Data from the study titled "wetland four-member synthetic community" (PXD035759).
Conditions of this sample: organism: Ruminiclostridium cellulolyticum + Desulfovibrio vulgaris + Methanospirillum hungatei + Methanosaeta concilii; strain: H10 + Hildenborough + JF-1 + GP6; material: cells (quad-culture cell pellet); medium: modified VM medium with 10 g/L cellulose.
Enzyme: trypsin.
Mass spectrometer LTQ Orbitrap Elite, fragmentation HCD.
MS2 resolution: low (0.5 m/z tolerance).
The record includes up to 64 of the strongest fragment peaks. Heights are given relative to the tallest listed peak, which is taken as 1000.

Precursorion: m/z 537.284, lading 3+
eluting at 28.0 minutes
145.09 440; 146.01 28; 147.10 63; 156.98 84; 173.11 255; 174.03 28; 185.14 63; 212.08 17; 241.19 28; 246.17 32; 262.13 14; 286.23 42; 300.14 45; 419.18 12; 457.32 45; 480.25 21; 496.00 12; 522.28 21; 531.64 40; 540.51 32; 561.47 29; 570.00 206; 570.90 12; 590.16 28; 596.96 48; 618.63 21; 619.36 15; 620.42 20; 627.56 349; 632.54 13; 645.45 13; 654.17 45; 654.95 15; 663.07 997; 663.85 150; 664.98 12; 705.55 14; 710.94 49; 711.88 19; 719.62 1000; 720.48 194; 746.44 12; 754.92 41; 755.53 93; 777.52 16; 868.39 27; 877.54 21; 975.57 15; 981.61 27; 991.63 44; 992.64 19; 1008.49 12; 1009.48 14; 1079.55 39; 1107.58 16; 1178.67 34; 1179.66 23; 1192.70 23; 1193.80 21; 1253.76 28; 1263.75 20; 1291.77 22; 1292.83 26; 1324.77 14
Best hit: TAIADFNTRYPNVK
Conf.: almost certain, 99%
Elemental formula: C72H112N20O22
Theoretical neutral mass: 1608.8260 Da
Bond coverage: 11 of 13
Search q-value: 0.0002
Taxon: Ruminiclostridium cellulolyticum
Peak identities:
mz,ion
145.09,a2
147.10,y1
173.11,b2
246.17,y2
286.23,b3
457.32,y4
570.00,y9++
619.36,b6
620.42,y5
627.56,y10++
663.07,y11++
719.62,y12++
754.92,y13++
877.54,y7
991.63,y8
992.64,y8 M+1
1253.76,y10
1324.77,y11